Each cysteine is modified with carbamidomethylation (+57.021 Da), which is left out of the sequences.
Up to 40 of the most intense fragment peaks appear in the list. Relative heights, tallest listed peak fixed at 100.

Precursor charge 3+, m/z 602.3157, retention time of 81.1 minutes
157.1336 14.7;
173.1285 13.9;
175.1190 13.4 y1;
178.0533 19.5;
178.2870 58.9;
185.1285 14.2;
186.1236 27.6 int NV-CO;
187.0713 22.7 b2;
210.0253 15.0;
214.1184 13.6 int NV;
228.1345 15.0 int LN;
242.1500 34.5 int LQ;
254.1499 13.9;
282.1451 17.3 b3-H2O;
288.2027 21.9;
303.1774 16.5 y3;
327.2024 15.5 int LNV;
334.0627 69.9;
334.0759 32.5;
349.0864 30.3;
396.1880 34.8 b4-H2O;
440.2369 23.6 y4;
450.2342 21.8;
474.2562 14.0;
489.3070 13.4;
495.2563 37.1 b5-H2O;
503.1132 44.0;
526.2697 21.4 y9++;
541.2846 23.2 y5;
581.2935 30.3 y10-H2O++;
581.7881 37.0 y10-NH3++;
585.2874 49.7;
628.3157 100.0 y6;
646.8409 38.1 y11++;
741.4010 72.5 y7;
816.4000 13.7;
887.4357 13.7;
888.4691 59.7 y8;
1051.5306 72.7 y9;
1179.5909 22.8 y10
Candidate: EGLNVLQYFISTHGAR (very high)
Mass error: -0.8 ppm
Share of listed intensity explained: 61%
Bond coverage: 11 of 15
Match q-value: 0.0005
Measured neutral mass: 1803.925 Da
Stretches of unproven order: E1-G2, L3-V5, G14-A15

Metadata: Source species: Escherichia coli. The sample: run type: fraction series; strain: K12; material: affinity pull-down eluate from cell lysate; genotype: SPA-tagged rpoB; treatment: anti-FLAG pull-down, bait RpoB; extract: sulfo-SDA crosslinked tryptic peptides, peptide size exclusion fraction; fraction: SEC fraction 10. Cleavage enzyme: trypsin. Instrument | Orbitrap Fusion Lumos.